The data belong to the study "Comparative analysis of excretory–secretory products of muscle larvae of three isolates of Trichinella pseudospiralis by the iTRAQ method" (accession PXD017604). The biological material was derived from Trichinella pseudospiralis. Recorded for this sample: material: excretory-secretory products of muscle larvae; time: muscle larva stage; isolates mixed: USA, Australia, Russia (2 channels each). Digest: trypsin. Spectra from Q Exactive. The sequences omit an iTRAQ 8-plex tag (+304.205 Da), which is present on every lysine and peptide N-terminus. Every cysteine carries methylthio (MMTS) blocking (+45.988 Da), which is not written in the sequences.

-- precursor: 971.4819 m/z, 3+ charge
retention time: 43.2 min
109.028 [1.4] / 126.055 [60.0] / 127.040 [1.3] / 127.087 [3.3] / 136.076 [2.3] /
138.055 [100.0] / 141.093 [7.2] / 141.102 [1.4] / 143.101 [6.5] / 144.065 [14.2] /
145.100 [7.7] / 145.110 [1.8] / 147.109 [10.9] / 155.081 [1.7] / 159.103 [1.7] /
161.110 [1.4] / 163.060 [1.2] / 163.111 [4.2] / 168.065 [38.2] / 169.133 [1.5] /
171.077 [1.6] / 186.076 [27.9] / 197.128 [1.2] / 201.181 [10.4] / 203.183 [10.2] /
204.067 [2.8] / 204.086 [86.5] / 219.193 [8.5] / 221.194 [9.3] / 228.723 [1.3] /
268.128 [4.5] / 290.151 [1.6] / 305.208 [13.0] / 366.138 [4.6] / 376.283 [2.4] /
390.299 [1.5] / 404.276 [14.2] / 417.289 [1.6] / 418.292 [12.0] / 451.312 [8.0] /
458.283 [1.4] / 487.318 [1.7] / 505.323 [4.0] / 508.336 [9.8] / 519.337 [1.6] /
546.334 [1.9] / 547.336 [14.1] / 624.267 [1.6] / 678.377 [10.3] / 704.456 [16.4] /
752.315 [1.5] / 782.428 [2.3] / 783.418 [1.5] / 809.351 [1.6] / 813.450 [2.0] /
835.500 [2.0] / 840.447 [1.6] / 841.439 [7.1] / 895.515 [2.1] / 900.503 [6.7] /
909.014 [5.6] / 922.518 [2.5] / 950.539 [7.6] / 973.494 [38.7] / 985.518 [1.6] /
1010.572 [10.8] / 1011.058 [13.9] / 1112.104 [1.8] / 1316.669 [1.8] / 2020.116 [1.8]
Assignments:
451.31: y1
508.34: y2
704.46: y4
835.50: y5
922.52: y6
404.28: b1
505.32: b2
782.43: b4
895.52: b5
487.32: b2-H2O
376.28: a1
138.06: HexNAc fragment oxonium
144.07: HexNAc fragment oxonium
168.07: HexNAc-2H2O oxonium
186.08: HexNAc-H2O oxonium
204.09: HexNAc oxonium
366.14: HexHexNAc oxonium
909.01: Y0++
1010.57: Y1++
1112.10: Y2++
2020.12: Y1
169.13: int(PV-CO)
197.13: int(PV)
136.08: immonium Y
305.21: tag ion
Sequence: VTYN(+1095.40)LSMPVGK
Probability: 0.90
Modifications: an N-glycan of composition HexNAc3Hex3 on N4
Theoretical neutral mass: 2911.4344 Da
Error: -3.6 ppm
Explained intensity: 56%
Bond coverage: 8 of 10
Measured neutral mass: 2911.424 Da